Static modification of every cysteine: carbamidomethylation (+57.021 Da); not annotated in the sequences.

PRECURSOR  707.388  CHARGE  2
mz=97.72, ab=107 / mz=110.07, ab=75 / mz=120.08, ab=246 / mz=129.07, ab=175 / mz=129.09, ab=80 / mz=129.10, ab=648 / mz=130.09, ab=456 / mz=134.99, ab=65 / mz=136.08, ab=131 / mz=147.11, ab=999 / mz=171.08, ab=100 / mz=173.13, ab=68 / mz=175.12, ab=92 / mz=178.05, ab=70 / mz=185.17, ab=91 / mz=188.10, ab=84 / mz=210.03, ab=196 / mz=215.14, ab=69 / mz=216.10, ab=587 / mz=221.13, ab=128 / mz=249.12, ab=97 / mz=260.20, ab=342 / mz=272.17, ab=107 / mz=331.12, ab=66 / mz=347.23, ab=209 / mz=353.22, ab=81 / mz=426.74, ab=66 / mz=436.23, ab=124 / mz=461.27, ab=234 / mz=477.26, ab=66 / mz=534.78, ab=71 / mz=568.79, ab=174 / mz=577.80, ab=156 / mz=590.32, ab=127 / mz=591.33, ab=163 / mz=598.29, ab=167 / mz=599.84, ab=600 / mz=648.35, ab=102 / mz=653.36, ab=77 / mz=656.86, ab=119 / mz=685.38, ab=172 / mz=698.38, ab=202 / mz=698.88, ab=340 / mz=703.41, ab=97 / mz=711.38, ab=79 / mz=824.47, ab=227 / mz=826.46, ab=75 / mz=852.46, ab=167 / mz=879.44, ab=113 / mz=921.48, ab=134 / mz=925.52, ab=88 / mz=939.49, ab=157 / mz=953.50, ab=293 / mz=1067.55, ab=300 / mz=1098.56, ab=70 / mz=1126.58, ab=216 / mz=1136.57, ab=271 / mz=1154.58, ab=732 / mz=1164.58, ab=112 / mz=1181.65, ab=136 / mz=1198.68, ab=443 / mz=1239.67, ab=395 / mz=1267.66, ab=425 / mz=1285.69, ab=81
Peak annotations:
y1: 147.11
b10: 1154.58
y1-H2O: 129.10
y10(2+): 599.84
b2: 216.10
y1-NH3: 130.09
y10: 1198.68
b11: 1267.66
a11: 1239.67
y2: 260.20
precursor-NH3(2+): 698.88
b9: 1067.55
b8: 953.50
b10-H2O: 1136.57
y4: 461.27
b7: 824.47
a10: 1126.58
y3: 347.23
precursor-H2O(2+): 698.38
b10-H2O(2+): 568.79
y6-H2O: 685.38
b5: 598.29
y10-NH3(2+): 591.33
b10(2+): 577.80
y10-NH3: 1181.65
y5: 590.32
y11(2+): 656.86
y11-NH3(2+): 648.35
y6: 703.41
a2: 188.10
b6: 711.38
internal ENS: 331.12
b8(2+): 477.26
Interpretation: TNPERLIENSIK
Reliability: 0.99
PTMs: none; Chemical formula: C60H104N18O21; Calculated mass: 1412.7623 Da; Matched intensity: 74%; Backbone bonds with an ion: 9 of 11; From protein: Large ribosomal subunit protein uL13 (rplM, Q99S51); Taxon: Staphylococcus aureus; Residues the ladder does not order: P3-R5

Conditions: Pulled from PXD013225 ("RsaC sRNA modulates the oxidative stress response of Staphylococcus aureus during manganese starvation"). The biological source of the sample is Staphylococcus aureus. Cytoplasmic protein extracts from cells grown 6 h, trypsin digestion, label-free spectral count nanoLC-MS/MS (TripleTOF 5600 or Q Exactive), in triplicate. Conditions of this sample: material: cytoplasmic proteins; method: label-free nanoLC-MS/MS. Peptides were produced with trypsin as the protease.